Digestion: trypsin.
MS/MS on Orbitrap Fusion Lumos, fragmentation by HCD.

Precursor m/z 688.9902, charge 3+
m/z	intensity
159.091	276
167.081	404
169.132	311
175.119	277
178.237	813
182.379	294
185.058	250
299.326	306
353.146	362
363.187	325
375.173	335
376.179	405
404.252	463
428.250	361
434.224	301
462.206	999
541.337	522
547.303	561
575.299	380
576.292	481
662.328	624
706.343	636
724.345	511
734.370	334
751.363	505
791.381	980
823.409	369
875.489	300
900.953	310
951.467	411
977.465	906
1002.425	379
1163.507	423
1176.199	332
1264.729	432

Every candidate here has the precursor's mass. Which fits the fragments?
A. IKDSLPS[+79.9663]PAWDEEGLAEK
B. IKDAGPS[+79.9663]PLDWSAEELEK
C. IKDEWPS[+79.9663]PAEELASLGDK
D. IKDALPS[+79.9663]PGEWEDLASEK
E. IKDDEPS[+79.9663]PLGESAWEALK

Answer: D
The matched b and y ions number 0 for A, 1 for B, 0 for C, 9 for D and 0 for E.

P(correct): 99%
Explained peaks:
791.381  y7
977.465  y8
662.328  y6
547.303  y5
541.337  b5
1163.507  y10
428.250  b4
363.187  y3
434.224  y4
159.091  imm W